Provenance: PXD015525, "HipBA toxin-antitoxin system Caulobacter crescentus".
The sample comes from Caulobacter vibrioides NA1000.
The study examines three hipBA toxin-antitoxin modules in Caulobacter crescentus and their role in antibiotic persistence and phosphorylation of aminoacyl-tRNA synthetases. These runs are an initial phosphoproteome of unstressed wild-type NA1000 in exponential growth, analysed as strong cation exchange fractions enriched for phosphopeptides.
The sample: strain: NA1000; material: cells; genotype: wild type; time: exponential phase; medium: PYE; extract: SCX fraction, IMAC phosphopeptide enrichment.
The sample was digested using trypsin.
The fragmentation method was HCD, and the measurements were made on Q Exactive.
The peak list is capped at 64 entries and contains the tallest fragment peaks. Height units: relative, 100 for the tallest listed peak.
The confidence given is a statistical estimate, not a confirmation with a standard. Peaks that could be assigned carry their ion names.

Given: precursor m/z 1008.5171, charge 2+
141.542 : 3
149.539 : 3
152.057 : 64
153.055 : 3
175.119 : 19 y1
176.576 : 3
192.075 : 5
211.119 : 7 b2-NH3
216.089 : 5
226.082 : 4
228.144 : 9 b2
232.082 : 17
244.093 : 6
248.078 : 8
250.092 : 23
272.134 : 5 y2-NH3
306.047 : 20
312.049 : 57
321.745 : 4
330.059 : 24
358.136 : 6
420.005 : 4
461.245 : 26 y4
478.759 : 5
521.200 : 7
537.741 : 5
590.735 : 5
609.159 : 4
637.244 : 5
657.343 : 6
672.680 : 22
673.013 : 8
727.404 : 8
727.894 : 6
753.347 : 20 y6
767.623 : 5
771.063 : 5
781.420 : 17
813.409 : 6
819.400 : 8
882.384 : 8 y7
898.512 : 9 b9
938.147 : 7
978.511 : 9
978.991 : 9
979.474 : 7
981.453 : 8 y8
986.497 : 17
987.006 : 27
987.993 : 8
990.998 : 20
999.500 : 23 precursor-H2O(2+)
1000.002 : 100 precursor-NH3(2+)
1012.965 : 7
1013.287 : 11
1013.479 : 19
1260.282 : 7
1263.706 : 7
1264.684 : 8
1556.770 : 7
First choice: ARGITINTAHVEYETANR
Assignment confidence: probable, 90%
Not ruled out: none
Modified residues: none; Molecular formula: C85H138N28O29; Monoisotopic mass: 2015.0185 Da; Share of listed intensity explained: 30%; Protein: Elongation factor Tu (tufA, Q99QM0); Location: 58-75; Neutral mass: 2015.020 Da